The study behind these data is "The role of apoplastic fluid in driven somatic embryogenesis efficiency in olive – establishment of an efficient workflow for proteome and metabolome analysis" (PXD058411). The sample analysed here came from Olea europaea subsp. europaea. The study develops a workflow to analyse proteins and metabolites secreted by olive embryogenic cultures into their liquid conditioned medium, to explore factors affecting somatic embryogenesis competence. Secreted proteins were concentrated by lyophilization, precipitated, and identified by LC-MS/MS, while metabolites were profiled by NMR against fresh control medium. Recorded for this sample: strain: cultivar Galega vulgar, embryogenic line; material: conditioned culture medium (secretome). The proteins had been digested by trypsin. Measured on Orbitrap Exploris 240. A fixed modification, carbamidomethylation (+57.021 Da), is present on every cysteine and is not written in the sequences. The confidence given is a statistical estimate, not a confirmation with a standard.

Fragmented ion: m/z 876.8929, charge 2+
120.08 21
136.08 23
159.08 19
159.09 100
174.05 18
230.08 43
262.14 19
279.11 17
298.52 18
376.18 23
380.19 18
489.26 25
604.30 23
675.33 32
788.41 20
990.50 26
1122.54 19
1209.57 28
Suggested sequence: DNWESMTTIADINDK - 70% or DNWESMTTIADLNDK - 30%
The sequence fits with Ile and with Leu.
Matched peaks for the first candidate: 159.09 -> W immonium, 230.08 -> b2, 262.14 -> y2, 376.18 -> y3, 489.26 -> y4, 604.30 -> y5, 675.33 -> y6, 788.41 -> y7, 990.50 -> y9